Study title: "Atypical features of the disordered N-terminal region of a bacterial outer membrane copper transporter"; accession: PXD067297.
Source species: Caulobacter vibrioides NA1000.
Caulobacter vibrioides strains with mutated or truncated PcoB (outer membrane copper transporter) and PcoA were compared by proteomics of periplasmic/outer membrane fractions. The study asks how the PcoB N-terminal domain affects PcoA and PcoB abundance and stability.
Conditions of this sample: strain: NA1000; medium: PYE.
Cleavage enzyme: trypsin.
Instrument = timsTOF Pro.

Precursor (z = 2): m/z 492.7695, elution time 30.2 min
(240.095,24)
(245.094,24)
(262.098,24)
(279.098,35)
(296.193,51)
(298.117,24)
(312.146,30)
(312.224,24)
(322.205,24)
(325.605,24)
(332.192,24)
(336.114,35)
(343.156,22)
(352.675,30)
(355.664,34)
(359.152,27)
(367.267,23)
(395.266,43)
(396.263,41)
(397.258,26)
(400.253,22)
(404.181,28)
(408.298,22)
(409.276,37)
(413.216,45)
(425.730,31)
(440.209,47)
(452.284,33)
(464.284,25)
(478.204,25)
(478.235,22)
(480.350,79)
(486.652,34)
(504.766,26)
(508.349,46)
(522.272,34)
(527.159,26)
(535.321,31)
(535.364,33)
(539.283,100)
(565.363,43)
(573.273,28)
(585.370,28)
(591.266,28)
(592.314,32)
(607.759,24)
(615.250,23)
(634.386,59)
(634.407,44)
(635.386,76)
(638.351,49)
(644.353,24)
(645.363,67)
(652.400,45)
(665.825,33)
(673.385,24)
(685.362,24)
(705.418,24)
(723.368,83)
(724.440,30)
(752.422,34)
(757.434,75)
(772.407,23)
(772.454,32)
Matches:
1) VPVVLGSANE: 80%
Neutral mass: 983.524 Da
Labelled peaks:
(240.095,24) ?
(245.094,24) ?
(262.098,24) y2
(279.098,35) ?
(296.193,51) b3
(298.117,24) ?
(312.146,30) ?
(312.224,24) ?
(322.205,24) ?
(325.605,24) ?
(332.192,24) ?
(336.114,35) ?
(343.156,22) ?
(352.675,30) ?
(355.664,34) ?
(359.152,27) ?
(367.267,23) a4
(395.266,43) b4
(396.263,41) ?
(397.258,26) ?
(400.253,22) ?
(404.181,28) ?
(408.298,22) ?
(409.276,37) ?
(413.216,45) ?
(425.730,31) ?
(440.209,47) ?
(452.284,33) ?
(464.284,25) ?
(478.204,25) ?
(478.235,22) ?
(480.350,79) a5
(486.652,34) ?
(504.766,26) ?
(508.349,46) b5
(522.272,34) ?
(527.159,26) ?
(535.321,31) ?
(535.364,33) ?
(539.283,100) ?
(565.363,43) b6
(573.273,28) ?
(585.370,28) ?
(591.266,28) ?
(592.314,32) ?
(607.759,24) ?
(615.250,23) ?
(634.386,59) b7-18
(634.407,44) ?
(635.386,76) ?
(638.351,49) ?
(644.353,24) ?
(645.363,67) ?
(652.400,45) b7
(665.825,33) ?
(673.385,24) ?
(685.362,24) ?
(705.418,24) b8-18
(723.368,83) ?
(724.440,30) ?
(752.422,34) ?
(757.434,75) ?
(772.407,23) ?
(772.454,32) ?